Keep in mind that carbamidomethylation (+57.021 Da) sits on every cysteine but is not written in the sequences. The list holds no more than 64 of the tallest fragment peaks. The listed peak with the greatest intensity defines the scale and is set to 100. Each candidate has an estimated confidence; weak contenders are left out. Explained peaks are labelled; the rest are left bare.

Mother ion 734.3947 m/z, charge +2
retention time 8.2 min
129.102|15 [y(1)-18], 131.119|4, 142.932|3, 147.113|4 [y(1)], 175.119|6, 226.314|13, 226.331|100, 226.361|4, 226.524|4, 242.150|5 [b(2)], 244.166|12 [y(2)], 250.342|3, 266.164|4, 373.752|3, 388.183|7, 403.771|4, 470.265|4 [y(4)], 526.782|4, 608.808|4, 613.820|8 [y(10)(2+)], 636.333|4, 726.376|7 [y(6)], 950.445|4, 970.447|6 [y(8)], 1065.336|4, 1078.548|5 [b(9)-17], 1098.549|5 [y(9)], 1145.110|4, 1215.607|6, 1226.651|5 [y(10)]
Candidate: LQKKEDQQPEPK (prob. 0.99)
PTMs: none
Molecular formula: C63H106N18O22
Error: +1.3 ppm
Source protein: Small ArfGAP 1 (Smap1, A0ABK0L9X6)
Precursor neutral mass: 1466.775 Da
Stretches of unproven order: L1-Q2, E5-D6, P9-E10

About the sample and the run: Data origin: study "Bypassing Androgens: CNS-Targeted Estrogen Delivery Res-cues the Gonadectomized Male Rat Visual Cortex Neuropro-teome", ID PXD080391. Derived from Rattus norvegicus. Experimental condition: strain: Brown Norway; material: visual cortex; treatment: orchiectomy. Protease for the digest: trypsin. Measured on Orbitrap Exploris 480.